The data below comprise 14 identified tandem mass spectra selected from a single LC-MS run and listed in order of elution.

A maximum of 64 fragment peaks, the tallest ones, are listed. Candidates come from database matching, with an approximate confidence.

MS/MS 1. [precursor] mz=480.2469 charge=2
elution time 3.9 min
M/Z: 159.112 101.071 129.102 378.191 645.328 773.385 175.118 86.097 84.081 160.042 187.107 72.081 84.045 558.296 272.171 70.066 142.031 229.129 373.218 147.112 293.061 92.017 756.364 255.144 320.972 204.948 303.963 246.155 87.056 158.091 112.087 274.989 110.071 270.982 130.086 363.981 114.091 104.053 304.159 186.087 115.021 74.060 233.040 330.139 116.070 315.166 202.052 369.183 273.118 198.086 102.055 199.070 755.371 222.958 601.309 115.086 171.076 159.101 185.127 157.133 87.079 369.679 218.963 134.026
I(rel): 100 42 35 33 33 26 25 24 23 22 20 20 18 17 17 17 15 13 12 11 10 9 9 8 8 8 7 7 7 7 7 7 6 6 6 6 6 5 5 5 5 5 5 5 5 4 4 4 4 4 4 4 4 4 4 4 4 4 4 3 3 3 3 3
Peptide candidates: {"SVQSGQTPR": 0.99}
Mods: none
Molecular formula: C38H66N14O15
Order not shown by the fragments: S1-V2, G5-Q6
Fragment assignments: 175.118 (y1 +R); 272.171 (y2 +P); 373.218 (y3 +T); 558.296 (y5 +GQ); 645.328 (y6 +S); 773.385 (y7 +Q); 187.107 (b2 +SV); 315.166 (b3 +Q); 158.091 (y1-NH3); 255.144 (y2-NH3); 755.371 (y7-H2O); 756.364 (y7-NH3); 378.191 (y7-H2O 2+); 159.112 (a2); 186.087 (internal GQ); 273.118 (internal QSG); 70.066 (immonium P); 72.081 (immonium V); 74.060 (immonium T); 84.045 (immonium Q-NH3); 101.071 (immonium Q); 112.087 (immonium R-NH3)

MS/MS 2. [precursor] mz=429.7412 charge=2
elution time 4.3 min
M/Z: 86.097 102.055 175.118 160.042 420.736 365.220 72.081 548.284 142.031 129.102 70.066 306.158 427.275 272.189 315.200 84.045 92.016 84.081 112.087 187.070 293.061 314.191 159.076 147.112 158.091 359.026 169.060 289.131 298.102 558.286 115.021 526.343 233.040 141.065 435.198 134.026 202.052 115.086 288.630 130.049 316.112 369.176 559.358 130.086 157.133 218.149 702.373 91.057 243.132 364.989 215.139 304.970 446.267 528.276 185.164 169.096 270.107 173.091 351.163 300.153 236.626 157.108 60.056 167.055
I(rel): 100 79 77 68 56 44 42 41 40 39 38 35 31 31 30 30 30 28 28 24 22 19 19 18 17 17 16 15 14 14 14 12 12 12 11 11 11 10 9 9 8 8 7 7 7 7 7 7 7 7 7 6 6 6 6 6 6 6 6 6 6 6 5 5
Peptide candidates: {"EGEVIRR": 0.98}
Mods: none
Molecular formula: C35H63N13O12
Order not shown by the fragments: V4-R6
Fragment assignments: 175.118 (y1 +R); 272.189 (y4 2+ +VIR); 365.220 (y6 2+ +GE); 187.070 (b2 +EG); 316.112 (b3 +E); 157.108 (y1-H2O); 158.091 (y1-NH3); 314.191 (y2-NH3); 427.275 (y3-NH3); 526.343 (y4-NH3); 169.060 (b2-H2O); 298.102 (b3-H2O); 102.055 (a1); 159.076 (a2); 420.736 (precursor-H2O 2+); 72.081 (immonium V); 84.045 (immonium E-H2O); 86.097 (immonium L/I); 112.087 (immonium R-NH3)

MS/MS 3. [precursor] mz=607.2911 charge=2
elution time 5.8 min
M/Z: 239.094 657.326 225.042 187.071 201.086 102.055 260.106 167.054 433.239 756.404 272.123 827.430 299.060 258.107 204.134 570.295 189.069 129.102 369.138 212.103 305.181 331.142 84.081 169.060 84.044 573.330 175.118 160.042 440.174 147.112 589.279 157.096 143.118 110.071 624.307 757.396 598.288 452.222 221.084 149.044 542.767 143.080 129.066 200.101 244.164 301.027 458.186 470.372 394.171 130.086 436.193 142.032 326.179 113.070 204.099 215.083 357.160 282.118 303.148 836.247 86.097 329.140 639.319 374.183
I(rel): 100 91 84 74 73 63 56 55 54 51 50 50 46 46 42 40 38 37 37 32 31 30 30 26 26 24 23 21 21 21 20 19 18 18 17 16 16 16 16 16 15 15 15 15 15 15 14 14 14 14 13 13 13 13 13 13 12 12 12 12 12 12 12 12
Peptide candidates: {"EGAEAVSHGATGK": 0.99}
Mods: none
Molecular formula: C49H80N16O20
Order not shown by the fragments: G9-A10
Fragment assignments: 147.112 (y1 +K); 204.134 (y2 +G); 305.181 (y3 +T); 433.239 (y5 +GA); 570.295 (y6 +H); 657.326 (y7 +S); 756.404 (y8 +V); 827.430 (y9 +A); 542.767 (y12 2+ +GAE); 187.071 (b2 +EG); 258.107 (b3 +A); 458.186 (b5 +EA); 129.102 (y1-H2O); 130.086 (y1-NH3); 639.319 (y7-H2O); 169.060 (b2-H2O); 369.138 (b4-H2O); 440.174 (b5-H2O); 102.055 (a1); 598.288 (precursor-H2O 2+); 272.123 (internal AEA); 282.118 (internal SHG); 84.044 (immonium E-H2O); 84.081 (immonium K-NH3); 110.071 (immonium H)

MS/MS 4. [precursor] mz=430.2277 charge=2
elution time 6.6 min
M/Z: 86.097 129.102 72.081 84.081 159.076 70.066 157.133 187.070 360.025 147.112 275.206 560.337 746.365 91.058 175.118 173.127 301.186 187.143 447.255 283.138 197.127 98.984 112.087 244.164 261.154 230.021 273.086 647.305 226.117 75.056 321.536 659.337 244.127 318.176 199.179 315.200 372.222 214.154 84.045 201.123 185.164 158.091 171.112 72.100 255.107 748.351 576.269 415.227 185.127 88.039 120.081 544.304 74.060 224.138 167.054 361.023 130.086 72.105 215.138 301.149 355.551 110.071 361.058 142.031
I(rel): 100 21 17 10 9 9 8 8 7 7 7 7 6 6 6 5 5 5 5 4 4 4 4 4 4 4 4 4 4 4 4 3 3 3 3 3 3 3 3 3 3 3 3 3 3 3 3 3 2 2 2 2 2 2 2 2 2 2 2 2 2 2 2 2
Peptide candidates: {"LSDATAGPK": 0.99}
Mods: none
Molecular formula: C36H62N10O14
Order not shown by the fragments: A4-T5
Fragment assignments: 147.112 (y1 +K); 244.164 (y2 +P); 301.186 (y3 +G); 372.222 (y4 +A); 544.304 (y6 +AT); 659.337 (y7 +D); 746.365 (y8 +S); 201.123 (b2 +LS); 129.102 (y1-H2O); 130.086 (y1-NH3); 173.127 (a2); 226.117 (internal AGP); 244.127 (internal ATA); 301.149 (internal ATAG); 70.066 (immonium P); 74.060 (immonium T); 84.081 (immonium K-NH3); 86.097 (immonium L/I); 88.039 (immonium D)

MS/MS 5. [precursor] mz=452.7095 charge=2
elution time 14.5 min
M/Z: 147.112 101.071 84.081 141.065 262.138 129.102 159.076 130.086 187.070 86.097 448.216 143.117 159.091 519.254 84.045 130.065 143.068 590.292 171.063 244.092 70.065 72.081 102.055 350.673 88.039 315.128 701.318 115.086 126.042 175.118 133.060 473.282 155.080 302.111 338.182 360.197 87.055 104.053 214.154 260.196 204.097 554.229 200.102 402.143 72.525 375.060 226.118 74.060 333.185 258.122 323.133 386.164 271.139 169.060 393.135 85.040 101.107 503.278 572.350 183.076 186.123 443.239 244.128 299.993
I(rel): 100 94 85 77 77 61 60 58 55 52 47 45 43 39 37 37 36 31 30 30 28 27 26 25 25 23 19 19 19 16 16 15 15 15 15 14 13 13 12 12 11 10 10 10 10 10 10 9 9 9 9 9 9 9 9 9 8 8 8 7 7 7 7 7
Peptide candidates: {"ADQAAWDK": 0.99}
Mods: none
Molecular formula: C39H57N11O14
Order not shown by the fragments: A1-D2
Fragment assignments: 147.112 (y1 +K); 262.138 (y2 +D); 448.216 (y3 +W); 519.254 (y4 +A); 590.292 (y5 +A); 187.070 (b2 +AD); 315.128 (b3 +Q); 386.164 (b4 +A); 129.102 (y1-H2O); 130.086 (y1-NH3); 244.128 (y2-H2O); 701.318 (y6-NH3); 350.673 (y6-H2O 2+); 169.060 (b2-H2O); 159.076 (a2); 271.139 (internal QAA); 84.045 (immonium Q-NH3); 84.081 (immonium K-NH3); 88.039 (immonium D); 101.071 (immonium Q); 101.107 (immonium K); 159.091 (immonium W)

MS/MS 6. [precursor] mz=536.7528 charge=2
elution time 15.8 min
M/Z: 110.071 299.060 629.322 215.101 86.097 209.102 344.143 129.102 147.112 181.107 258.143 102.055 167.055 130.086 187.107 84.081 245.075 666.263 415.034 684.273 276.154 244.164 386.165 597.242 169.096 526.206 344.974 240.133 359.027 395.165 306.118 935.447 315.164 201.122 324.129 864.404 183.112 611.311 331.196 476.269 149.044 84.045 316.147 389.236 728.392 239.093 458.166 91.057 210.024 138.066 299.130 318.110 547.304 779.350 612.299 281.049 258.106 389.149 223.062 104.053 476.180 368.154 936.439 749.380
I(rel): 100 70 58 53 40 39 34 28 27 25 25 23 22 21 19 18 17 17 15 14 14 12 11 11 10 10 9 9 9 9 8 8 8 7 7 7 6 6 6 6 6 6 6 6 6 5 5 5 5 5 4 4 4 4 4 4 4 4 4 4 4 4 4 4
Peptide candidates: {"HADAMASIEK": 0.90}
Mods: none
Molecular formula: C44H73N13O16S
Order not shown by the fragments: none
Fragment assignments: 147.112 (y1 +K); 276.154 (y2 +E); 389.236 (y3 +I); 476.269 (y4 +S); 547.304 (y5 +A); 749.380 (y7 +AM); 864.404 (y8 +D); 935.447 (y9 +A); 209.102 (b2 +HA); 324.129 (b3 +D); 395.165 (b4 +A); 526.206 (b5 +M); 597.242 (b6 +A); 684.273 (b7 +S); 129.102 (y1-H2O); 130.086 (y1-NH3); 258.143 (y2-H2O); 306.118 (b3-H2O); 666.263 (b7-H2O); 779.350 (b8-H2O); 181.107 (a2); 183.112 (internal SI-H2O); 201.122 (internal SI); 258.106 (internal ADA); 318.110 (internal DAM); 389.149 (internal ADAM); 84.045 (immonium E-H2O); 84.081 (immonium K-NH3); 86.097 (immonium L/I); 102.055 (immonium E); 104.053 (immonium M); 110.071 (immonium H)
Probably mixed in: VDEVPSNSPK (2+, m/z 536.27): 215.101 (b2); 244.164 (y2); 331.196 (y3); 344.143 (b3); 629.322 (y6); 728.392 (y7)

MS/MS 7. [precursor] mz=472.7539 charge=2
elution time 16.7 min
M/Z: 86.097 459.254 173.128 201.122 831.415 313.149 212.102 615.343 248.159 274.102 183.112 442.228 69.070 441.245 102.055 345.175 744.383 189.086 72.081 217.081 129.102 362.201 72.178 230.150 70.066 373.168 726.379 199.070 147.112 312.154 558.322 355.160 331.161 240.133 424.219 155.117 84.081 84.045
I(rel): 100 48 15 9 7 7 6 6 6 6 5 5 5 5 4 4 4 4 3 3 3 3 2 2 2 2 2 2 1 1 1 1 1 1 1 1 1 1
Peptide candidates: {"ISEGVPNTK": 0.99}
Mods: none
Molecular formula: C40H69N11O15
Order not shown by the fragments: none
Fragment assignments: 147.112 (y1 +K); 248.159 (y2 +T); 362.201 (y3 +N); 459.254 (y4 +P); 558.322 (y5 +V); 615.343 (y6 +G); 744.383 (y7 +E); 831.415 (y8 +S); 201.122 (b2 +IS); 129.102 (y1-H2O); 230.150 (y2-H2O); 345.175 (y3-NH3); 441.245 (y4-H2O); 442.228 (y4-NH3); 726.379 (y7-H2O); 183.112 (b2-H2O); 312.154 (b3-H2O); 173.128 (a2); 189.086 (internal SE-CO); 199.070 (internal SE-H2O); 212.102 (internal PN); 217.081 (internal SE); 274.102 (internal SEG); 313.149 (internal PNT); 373.168 (internal SEGV); 70.066 (immonium P); 72.081 (immonium V); 84.045 (immonium E-H2O); 84.081 (immonium K-NH3); 86.097 (immonium L/I); 102.055 (immonium E)

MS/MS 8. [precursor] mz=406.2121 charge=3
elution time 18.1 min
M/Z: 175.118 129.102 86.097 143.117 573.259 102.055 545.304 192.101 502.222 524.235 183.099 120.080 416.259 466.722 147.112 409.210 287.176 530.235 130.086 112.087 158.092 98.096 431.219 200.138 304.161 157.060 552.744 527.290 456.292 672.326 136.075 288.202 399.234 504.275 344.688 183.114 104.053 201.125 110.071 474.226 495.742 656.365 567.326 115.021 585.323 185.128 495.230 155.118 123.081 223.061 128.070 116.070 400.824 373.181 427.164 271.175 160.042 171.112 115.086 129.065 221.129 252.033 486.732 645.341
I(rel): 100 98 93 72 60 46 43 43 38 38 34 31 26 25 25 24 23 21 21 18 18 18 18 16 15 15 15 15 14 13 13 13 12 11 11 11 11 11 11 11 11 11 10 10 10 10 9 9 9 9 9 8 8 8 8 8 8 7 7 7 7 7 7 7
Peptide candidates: {"TRDEAVEQLR": 0.99}
Mods: none
Molecular formula: C49H85N17O19
Order not shown by the fragments: T1-D3
Fragment assignments: 175.118 (y1 +R); 288.202 (y2 +L); 416.259 (y3 +Q); 545.304 (y4 +E); 373.181 (b3 +TRD); 502.222 (b4 +E); 573.259 (b5 +A); 672.326 (b6 +V); 158.092 (y1-NH3); 271.175 (y2-NH3); 399.234 (y3-NH3); 527.290 (y4-H2O); 474.226 (a4); 86.097 (immonium L/I); 102.055 (immonium E); 112.087 (immonium R-NH3)

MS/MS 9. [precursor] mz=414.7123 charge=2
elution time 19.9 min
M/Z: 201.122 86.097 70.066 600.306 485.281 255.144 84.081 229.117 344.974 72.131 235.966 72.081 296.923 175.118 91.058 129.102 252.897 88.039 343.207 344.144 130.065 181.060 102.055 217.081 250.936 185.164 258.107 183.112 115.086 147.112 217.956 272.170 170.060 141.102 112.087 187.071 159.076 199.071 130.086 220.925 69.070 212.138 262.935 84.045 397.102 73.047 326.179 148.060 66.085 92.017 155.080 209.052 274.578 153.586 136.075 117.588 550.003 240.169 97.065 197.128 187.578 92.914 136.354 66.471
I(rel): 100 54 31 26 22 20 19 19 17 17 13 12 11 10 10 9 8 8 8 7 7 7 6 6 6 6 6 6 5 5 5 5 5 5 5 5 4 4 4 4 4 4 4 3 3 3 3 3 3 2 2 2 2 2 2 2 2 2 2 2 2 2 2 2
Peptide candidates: {"DLDAAAPR": 0.95}
Mods: none
Molecular formula: C34H57N11O13
Order not shown by the fragments: D1-L2
Fragment assignments: 175.118 (y1 +R); 272.170 (y2 +P); 343.207 (y3 +A); 485.281 (y5 +AA); 600.306 (y6 +D); 229.117 (b2 +DL); 344.144 (b3 +D); 255.144 (y2-NH3); 326.179 (y3-NH3); 88.039 (a1); 201.122 (a2); 159.076 (internal DA-CO); 187.071 (internal DA); 258.107 (internal DAA); 70.066 (immonium P); 86.097 (immonium L/I); 112.087 (immonium R-NH3)

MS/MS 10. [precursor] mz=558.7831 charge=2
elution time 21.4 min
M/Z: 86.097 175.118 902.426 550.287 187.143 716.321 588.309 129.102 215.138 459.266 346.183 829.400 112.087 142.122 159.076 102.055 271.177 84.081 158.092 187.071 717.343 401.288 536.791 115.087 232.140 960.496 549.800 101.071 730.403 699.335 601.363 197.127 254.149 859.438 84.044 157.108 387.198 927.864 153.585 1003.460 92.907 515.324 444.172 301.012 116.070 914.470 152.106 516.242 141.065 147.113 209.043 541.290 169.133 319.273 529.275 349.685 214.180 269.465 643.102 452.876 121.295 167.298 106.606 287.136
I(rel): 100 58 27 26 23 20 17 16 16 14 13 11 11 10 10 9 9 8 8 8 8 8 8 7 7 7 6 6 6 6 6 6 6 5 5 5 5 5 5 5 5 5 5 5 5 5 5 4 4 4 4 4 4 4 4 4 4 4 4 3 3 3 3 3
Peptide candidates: {"LTGEQEINGR": 0.99}
Mods: none
Molecular formula: C45H77N15O18
Order not shown by the fragments: L1-T2, G3-Q5
Fragment assignments: 175.118 (y1 +R); 232.140 (y2 +G); 346.183 (y3 +N); 459.266 (y4 +I); 588.309 (y5 +E); 902.426 (y8 +GEQ); 215.138 (b2 +LT); 157.108 (y1-H2O); 158.092 (y1-NH3); 699.335 (y6-NH3); 349.685 (y6-H2O 2+); 197.127 (b2-H2O); 254.149 (b3-H2O); 187.143 (a2); 141.065 (internal TG-H2O); 159.076 (internal TG); 187.071 (internal GE); 444.172 (internal GEQE); 84.044 (immonium E-H2O); 86.097 (immonium L/I); 101.071 (immonium Q); 102.055 (immonium E); 112.087 (immonium R-NH3)

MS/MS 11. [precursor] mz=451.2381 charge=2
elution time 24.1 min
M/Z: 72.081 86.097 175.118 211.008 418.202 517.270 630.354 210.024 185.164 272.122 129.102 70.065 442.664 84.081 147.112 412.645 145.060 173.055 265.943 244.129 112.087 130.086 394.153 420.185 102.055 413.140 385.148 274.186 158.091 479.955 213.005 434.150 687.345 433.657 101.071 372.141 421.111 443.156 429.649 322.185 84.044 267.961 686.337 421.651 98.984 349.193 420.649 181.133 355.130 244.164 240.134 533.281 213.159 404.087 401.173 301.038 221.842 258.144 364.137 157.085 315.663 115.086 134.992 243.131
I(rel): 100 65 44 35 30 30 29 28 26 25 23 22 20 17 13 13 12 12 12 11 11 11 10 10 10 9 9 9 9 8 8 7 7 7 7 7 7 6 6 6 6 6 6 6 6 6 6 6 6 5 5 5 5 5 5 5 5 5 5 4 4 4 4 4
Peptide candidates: {"DGVLVAGDR": 0.98}
Mods: none
Molecular formula: C37H64N12O14
Order not shown by the fragments: D1-G2, A6-D8
Fragment assignments: 175.118 (y1 +R); 418.202 (y4 +AGD); 517.270 (y5 +V); 630.354 (y6 +L); 173.055 (b2 +DG); 272.122 (b3 +V); 158.091 (y1-NH3); 401.173 (y4-NH3); 145.060 (a2); 244.129 (a3); 185.164 (internal VL-CO); 213.159 (internal VL); 72.081 (immonium V); 86.097 (immonium L/I); 112.087 (immonium R-NH3)

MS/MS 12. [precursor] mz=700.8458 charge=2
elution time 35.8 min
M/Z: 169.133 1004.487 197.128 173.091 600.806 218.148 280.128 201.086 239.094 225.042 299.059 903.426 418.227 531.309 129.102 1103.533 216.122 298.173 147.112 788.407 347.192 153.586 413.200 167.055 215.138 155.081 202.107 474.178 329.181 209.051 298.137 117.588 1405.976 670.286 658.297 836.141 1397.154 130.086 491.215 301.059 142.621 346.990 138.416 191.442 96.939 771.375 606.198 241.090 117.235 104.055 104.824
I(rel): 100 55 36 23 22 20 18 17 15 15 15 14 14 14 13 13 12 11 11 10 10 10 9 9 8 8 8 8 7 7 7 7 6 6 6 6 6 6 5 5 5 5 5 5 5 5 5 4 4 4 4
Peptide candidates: {"EAPVTDQELAEAK": 0.99}
Mods: none
Molecular formula: C59H97N15O24
Order not shown by the fragments: E1-A2, Q7-E8
Fragment assignments: 147.112 (y1 +K); 218.148 (y2 +A); 347.192 (y3 +E); 418.227 (y4 +A); 531.309 (y5 +L); 788.407 (y7 +QE); 903.426 (y8 +D); 1004.487 (y9 +T); 600.806 (y11 2+ +PV); 201.086 (b2 +EA); 298.137 (b3 +P); 129.102 (y1-H2O); 130.086 (y1-NH3); 329.181 (y3-H2O); 771.375 (y7-NH3); 280.128 (b3-H2O); 173.091 (a2); 298.173 (internal PVT); 413.200 (internal PVTD); 474.178 (internal TDQE)

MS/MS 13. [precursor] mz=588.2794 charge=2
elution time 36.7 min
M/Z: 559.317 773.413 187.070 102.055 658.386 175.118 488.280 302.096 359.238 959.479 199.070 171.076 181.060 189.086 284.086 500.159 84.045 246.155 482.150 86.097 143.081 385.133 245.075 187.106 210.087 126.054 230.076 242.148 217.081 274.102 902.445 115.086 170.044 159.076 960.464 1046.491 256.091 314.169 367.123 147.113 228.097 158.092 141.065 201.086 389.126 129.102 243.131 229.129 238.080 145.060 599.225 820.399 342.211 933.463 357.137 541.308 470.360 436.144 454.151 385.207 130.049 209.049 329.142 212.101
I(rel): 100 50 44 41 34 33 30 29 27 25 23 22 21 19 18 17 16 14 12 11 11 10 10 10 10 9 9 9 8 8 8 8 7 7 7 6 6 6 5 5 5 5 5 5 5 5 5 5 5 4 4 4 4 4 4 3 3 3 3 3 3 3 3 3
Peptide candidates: {"ESGEDVAELAR": 0.99}
Mods: none
Molecular formula: C47H78N14O21
Order not shown by the fragments: E1-S2
Fragment assignments: 175.118 (y1 +R); 246.155 (y2 +A); 359.238 (y3 +L); 488.280 (y4 +E); 559.317 (y5 +A); 658.386 (y6 +V); 773.413 (y7 +D); 902.445 (y8 +E); 959.479 (y9 +G); 217.081 (b2 +ES); 274.102 (b3 +G); 158.092 (y1-NH3); 229.129 (y2-NH3); 342.211 (y3-NH3); 541.308 (y5-H2O); 199.070 (b2-H2O); 256.091 (b3-H2O); 385.133 (b4-H2O); 500.159 (b5-H2O); 599.225 (b6-H2O); 102.055 (a1); 189.086 (a2); 145.060 (internal SG); 159.076 (internal GE-CO); 187.070 (internal GE); 201.086 (internal AE); 243.131 (internal EL); 245.075 (internal ED); 284.086 (internal GED-H2O); 302.096 (internal GED); 314.169 (internal AEL); 385.207 (internal AELA); 389.126 (internal SGED); 84.045 (immonium E-H2O); 86.097 (immonium L/I)

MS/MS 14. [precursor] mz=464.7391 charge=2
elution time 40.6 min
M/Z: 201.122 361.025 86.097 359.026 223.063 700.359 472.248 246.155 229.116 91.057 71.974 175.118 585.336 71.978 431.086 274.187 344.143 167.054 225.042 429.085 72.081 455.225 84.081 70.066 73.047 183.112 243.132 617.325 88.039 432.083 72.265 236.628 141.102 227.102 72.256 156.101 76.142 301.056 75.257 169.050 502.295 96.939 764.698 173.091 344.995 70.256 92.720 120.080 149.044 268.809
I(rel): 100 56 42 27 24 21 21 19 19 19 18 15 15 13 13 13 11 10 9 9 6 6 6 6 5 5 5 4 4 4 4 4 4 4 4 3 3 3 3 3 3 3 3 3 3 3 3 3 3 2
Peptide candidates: {"DIDLPEAR": 0.95}
Mods: none
Molecular formula: C39H65N11O15
Order not shown by the fragments: D1-I2, P5-E6
Fragment assignments: 175.118 (y1 +R); 246.155 (y2 +A); 472.248 (y4 +PE); 236.628 (y4 2+); 585.336 (y5 +L); 700.359 (y6 +D); 229.116 (b2 +DI); 344.143 (b3 +D); 455.225 (y4-NH3); 88.039 (a1); 201.122 (a2); 227.102 (internal PE); 70.066 (immonium P); 86.097 (immonium L/I)

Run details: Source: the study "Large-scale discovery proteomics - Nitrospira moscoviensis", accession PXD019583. The sample comes from Nitrospira moscoviensis. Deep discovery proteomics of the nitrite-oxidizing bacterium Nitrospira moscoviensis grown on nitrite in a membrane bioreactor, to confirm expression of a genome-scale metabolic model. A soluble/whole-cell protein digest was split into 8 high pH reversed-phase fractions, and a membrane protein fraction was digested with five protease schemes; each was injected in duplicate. Soluble proteins: bead/sonication lysis, TCA precipitation, urea, DTT/IAM, trypsin, high pH RP fractionation (8 fractions). Membranes: French press, ultracentrifugation, DDM solubilisation, LysC/trypsin/chymotrypsin digests, Oasis HLB. Nano-LC DDA on Q Exactive Plus, duplicate injections. The sample: run type: fraction series; strain: M-1; genome: NZ_CP011801.1; material: cells; medium: NOB mineral salts medium with nitrite; setting: membrane bioreactor, steady state; extract: soluble protein fraction, high pH reversed-phase fractionated; fraction: high pH fraction 1. Protease: trypsin.